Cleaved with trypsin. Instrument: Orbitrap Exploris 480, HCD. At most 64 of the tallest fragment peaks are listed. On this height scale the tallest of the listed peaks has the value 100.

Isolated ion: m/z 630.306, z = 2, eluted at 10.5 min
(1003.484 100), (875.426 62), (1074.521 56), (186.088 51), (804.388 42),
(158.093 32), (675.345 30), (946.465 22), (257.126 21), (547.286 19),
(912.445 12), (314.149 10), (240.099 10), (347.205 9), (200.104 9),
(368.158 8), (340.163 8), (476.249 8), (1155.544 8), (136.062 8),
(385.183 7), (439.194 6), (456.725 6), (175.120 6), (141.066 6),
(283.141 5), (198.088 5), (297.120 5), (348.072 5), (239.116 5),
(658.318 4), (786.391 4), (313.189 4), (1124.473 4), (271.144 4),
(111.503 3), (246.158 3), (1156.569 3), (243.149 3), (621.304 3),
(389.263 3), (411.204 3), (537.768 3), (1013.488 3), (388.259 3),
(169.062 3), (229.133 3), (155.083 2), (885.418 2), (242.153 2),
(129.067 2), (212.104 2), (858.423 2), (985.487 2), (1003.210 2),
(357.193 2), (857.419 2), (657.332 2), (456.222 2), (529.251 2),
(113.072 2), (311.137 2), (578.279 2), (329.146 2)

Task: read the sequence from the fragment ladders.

Precursor m/z 630.306, charge 2+, neutral mass 1258.597 Da.

y-ion ladder, read starting at the C-terminus, from H2O plus a proton (19.018):
y1 175.120: +156.102 = R
y2 246.158: +71.038 = A
y3 347.205: +101.047 = T
y4 476.249: +129.044 = E
y5 547.286: +71.037 = A
y6 675.345: +128.059 = Q
y7 804.388: +129.043 = E
y8 875.426: +71.038 = A
y9 946.465: +71.039 = A
y10 1003.484: +57.019 = G
y11 1074.521: +71.037 = A
Subtracting the last y ion from MH+: 185.08 = a gap that fits A + N, or G + Q (order open)

b ladder (N-terminus first), start = proton (1.007):
b2 186.088: +185.081 = a gap that fits A + N, or G + Q (order open)
b3 257.126: +71.038 = A
b4 314.149: +57.023 = G
b5 385.183: +71.034 = A
b6 456.222: +71.039 = A

That gives [185.081]AGAAEQAETAR; these steps do not settle the rest.

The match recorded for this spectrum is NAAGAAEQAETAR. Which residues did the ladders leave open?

NA accounts for the 185.081 gap (calc. 185.080).
The whole peptide comes to 1258.590 Da, against 1258.597 measured.

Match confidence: near certain
Explained peaks: int AG = 129.067 | a2 = 158.093 | b2-NH3 = 169.062 | y1 = 175.120 | b2 = 186.088 | int QA = 200.104 | a3 = 229.133 | b3-H2O = 239.116 | b3-NH3 = 240.099 | y2 = 246.158 | b3 = 257.126 | int AAGA = 271.144 | b4-NH3 = 297.120 | int AEQ-H2O = 311.137 | b4 = 314.149 | int AEQ = 329.146 | y3 = 347.205 | b5-NH3 = 368.158 | b5 = 385.183 | b6-NH3 = 439.194 | b6 = 456.222 | y4 = 476.249 | y11-NH3 2+ = 529.251 | y11 2+ = 537.768 | y5 = 547.286 | p-H2O 2+ = 621.304 | y6-H2O = 657.332 | y6-NH3 = 658.318 | y6 = 675.345 | y7 = 804.388 | y8-H2O = 857.419 | y8-H2O iso1 = 858.423 | y8 = 875.426 | y9 = 946.465 | y10 = 1003.484 | y11 = 1074.521